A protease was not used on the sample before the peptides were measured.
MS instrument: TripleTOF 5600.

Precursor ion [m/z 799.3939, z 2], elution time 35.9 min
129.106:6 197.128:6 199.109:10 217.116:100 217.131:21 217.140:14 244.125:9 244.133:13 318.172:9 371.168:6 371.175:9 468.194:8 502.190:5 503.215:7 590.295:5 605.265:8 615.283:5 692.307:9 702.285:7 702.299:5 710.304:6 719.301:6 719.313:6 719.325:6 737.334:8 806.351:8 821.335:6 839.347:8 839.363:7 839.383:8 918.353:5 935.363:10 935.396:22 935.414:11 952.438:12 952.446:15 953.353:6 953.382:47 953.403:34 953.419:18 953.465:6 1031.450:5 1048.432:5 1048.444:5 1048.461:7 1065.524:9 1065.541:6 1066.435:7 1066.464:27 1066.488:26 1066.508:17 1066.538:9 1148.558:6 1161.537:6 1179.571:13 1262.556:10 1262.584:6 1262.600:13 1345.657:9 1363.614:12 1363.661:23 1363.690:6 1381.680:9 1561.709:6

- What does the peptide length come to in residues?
  It has 15 residues.

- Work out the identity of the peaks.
  217.116	y2
953.403	b9
1066.488	b10
1363.661	b13-H2O
935.396	b9-H2O
1262.600	b12-H2O
1179.571	b11
199.109	y2-H2O
1381.680	b13
318.172	y3
806.351	b8-H2O
737.334	b7
503.215	b5
1048.461	b10-H2O
1161.537	b11-H2O
719.313	b7-H2O

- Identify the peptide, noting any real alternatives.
  NPGFSSFSEIITTPT
Estimated confidence: confident, 98%
Competing matches: none found

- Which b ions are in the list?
  b5, b7, b9, b10, b11 and b13.

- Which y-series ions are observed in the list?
  y2 and y3.

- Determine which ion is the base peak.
  The peak at m/z 217.116 comes from y2, that is, the last 2 residues (PT), charge 1+.